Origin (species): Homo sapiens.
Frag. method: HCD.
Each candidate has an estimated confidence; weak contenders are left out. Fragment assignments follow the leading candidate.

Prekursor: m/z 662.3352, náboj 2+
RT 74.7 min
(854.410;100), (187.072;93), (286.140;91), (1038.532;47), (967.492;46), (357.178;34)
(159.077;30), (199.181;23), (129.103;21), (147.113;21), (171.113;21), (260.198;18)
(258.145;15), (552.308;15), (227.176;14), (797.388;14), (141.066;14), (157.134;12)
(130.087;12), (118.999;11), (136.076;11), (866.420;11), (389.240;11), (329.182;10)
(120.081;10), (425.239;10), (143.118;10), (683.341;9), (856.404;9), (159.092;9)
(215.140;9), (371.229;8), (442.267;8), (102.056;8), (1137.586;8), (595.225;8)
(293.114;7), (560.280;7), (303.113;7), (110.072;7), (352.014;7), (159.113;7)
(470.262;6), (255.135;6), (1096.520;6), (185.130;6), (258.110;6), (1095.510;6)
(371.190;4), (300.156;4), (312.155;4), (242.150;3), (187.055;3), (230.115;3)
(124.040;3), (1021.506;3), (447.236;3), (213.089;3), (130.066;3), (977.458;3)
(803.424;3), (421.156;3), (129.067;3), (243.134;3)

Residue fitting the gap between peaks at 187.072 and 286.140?
A residue mass of 99.068, that of valine (V), matches the observed gap of 99.068.

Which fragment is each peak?
147.11 -> y1+ +K; 260.20 -> y2+ +L; 389.24 -> y3+ +E; 552.31 -> y4+ +Y; 683.34 -> y5+ +M; 797.39 -> y6+ +N; 854.41 -> y7+ +G; 967.49 -> y8+ +L; 1038.53 -> y9+ +A; 187.07 -> b2+ +GE; 286.14 -> b3+ +V; 357.18 -> b4+ +A; 470.26 -> b5+ +L; 129.10 -> y1-H2O+; 130.09 -> y1-NH3+; 371.23 -> y3-H2O+; 1021.51 -> y9-NH3+; 159.08 -> a2+; 258.15 -> a3+; 329.18 -> a4+; 442.27 -> a5+; 143.12 -> internal VA-CO; 157.13 -> internal AL-CO; 171.11 -> internal VA; 185.13 -> internal AL; 215.14 -> internal EL-CO; 242.15 -> internal ALG; 243.13 -> internal EL; 293.11 -> internal YE; 300.16 -> internal EVA; 303.11 -> internal GNM; 102.06 -> Imm-E; 136.08 -> Imm-Y

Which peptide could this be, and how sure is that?
GEVALGNMYELK
Confidence: 99%

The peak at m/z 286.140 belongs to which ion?
m/z 286.140 is assigned as b3+, that is, the first 3 residues (GEV), charge 1+.

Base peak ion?
m/z 854.410 represents y7+, namely the last 7 residues (GNMYELK), charge 1+.

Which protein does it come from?
Poly [ADP-ribose] polymerase 1 (PARP1, P09874), residues 922 to 933.